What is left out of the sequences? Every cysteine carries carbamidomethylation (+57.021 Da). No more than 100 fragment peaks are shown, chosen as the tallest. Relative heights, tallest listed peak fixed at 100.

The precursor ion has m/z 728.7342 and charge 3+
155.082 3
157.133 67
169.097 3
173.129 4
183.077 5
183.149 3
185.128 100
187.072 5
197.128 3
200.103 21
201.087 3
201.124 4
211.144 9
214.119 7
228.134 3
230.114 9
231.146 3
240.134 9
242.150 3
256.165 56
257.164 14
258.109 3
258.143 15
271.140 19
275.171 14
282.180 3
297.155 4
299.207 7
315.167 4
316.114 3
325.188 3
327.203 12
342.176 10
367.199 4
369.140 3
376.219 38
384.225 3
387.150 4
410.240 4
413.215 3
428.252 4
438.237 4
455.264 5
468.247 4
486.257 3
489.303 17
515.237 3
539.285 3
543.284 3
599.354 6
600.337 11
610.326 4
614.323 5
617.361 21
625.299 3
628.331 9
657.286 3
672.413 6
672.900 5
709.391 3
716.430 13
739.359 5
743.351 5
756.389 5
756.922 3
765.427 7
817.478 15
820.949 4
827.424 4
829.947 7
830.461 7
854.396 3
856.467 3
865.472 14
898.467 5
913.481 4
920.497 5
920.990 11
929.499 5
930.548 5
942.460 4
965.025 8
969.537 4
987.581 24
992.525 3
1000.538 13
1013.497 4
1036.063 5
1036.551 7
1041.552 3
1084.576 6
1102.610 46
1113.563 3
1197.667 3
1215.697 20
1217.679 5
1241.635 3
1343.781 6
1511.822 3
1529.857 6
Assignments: y2 = 275.171; y3 = 376.219; y4 = 489.303; y5 = 617.361; y6 = 716.430; y7 = 817.478; y9 = 987.581; y10 = 1102.610; y11 = 1215.697; y12 = 1343.781; y14 = 1529.857; y14++ = 765.427; y15++ = 829.947; y16++ = 865.472; y17++ = 929.499; y18++ = 965.025; y19++ = 1000.538; y20++ = 1036.063; b2 = 185.128; b3 = 256.165; b4 = 327.203; b5 = 455.264; y2-NH3 = 258.143; y5-H2O = 599.354; y5-NH3 = 600.337; y14-NH3++ = 756.922; y15-H2O++ = 820.949; y16-H2O++ = 856.467; y17-H2O++ = 920.497; y17-NH3++ = 920.990; b5-NH3 = 438.237; a2 = 157.133; a4 = 299.207; TV-CO internal = 173.129; AE-H2O internal = 183.077; EG internal = 187.072; AQ internal = 200.103; AE internal = 201.087; TV internal = 201.124; AAA internal = 214.119; VQ internal = 228.134; TQ internal = 230.114; QI internal = 242.150; AEG internal = 258.109; AAQ internal = 271.140; GEK-H2O internal = 297.155; GEK internal = 315.167; EGE internal = 316.114; AAAQ internal = 342.176; AEGE internal = 387.150; GEKL internal = 428.252; EKLN(+0.98) internal = 486.257
Possible identities:
#1 LAAAQAEGEKLN(+0.98)GLTVQITQK 99%
PTMs: deamidation on N12; Elemental formula: C94H162N26O33; Error: +0.5 ppm; Matched intensity: 77%; Bonds covered: 17 of 20; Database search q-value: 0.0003; Protein match: Large ribosomal subunit protein bL9 (rplI, Q1LLX1); Position in protein: 62-82; Order taken from the database: G8-E9, G13-L14, Q20-K21

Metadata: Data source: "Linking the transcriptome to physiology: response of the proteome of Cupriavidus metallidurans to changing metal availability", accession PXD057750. The sample was sourced from Cupriavidus metallidurans CH34. The sample: medium: Tris-buffered mineral salt medium with sodium gluconate. Proteins were digested with trypsin. The instrument was Orbitrap Exploris 480, and the fragmentation method was HCD.